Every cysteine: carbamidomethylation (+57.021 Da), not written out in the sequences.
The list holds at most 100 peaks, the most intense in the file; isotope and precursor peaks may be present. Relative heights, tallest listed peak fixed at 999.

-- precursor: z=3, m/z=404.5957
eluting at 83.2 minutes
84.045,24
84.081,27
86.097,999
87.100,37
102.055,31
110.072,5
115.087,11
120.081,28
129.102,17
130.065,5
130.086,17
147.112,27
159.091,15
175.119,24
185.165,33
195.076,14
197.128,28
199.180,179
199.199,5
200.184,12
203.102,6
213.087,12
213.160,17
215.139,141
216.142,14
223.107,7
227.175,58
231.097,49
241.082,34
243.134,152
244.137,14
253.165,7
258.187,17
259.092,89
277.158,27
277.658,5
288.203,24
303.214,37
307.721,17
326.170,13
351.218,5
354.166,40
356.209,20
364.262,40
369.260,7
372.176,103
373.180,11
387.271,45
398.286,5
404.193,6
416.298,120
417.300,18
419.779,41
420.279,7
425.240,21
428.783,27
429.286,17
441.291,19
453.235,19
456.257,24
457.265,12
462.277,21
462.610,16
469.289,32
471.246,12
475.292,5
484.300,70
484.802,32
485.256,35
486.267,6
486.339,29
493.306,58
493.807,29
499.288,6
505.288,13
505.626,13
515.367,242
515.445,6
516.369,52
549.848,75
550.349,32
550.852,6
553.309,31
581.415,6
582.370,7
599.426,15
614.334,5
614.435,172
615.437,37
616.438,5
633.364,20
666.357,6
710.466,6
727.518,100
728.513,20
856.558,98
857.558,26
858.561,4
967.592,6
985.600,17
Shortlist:
  ILEELVVLRK (prob. 0.99)
Modified residues: none
Elemental formula: C56H102N14O15
Error: +0.3 ppm
Bond coverage: 9 of 9
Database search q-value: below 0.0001
Precursor neutral mass: 1210.765 Da
Ion assignments: {"84.045": "E-H2O immonium", "84.081": "K-NH3 immonium", "86.097": "L/I immonium", "87.100": "L/I immonium isotope", "102.055": "E immonium", "129.102": "y_1-H2O", "130.086": "y_1-NH3", "147.112": "y_1", "185.165": "internal LV-CO", "199.180": "a_2", "200.184": "a_2 isotope", "213.160": "internal LV", "215.139": "internal LE-CO", "216.142": "internal LE-CO isotope", "227.175": "b_2", "231.097": "internal EE-CO", "241.082": "internal EE-H2O", "243.134": "internal LE", "244.137": "internal LE isotope", "258.187": "y_4 2+", "259.092": "internal EE", "303.214": "y_2", "307.721": "y_5 2+", "354.166": "internal LEE-H2O", "364.262": "y_6 2+", "369.260": "internal VLR", "372.176": "internal LEE", "373.180": "internal LEE isotope", "398.286": "y_3-H2O", "416.298": "y_3", "417.300": "y_3 isotope", "419.779": "y_7-H2O 2+", "420.279": "y_7-H2O 2+ isotope", "428.783": "y_7 2+", "429.286": "y_7 2+ isotope", "457.265": "a_4", "471.246": "internal EELV", "484.300": "y_8-H2O 2+", "484.802": "y_8-H2O 2+ isotope", "485.256": "b_4", "493.306": "y_8 2+", "493.807": "y_8 2+ isotope", "515.367": "y_4", "516.369": "y_4 isotope", "549.848": "y_9 2+", "550.349": "y_9 2+ isotope", "550.852": "y_9 2+ 2nd isotope", "614.435": "y_5", "615.437": "y_5 isotope", "616.438": "y_5 2nd isotope", "727.518": "y_6", "856.558": "y_7", "857.558": "y_7 isotope", "858.561": "y_7 2nd isotope", "967.592": "y_8-H2O", "985.600": "y_8"}

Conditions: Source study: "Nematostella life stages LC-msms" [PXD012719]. Source organism: Nematostella vectensis. Cleaved with trypsin. Data were collected with HCD fragmentation on Q Exactive.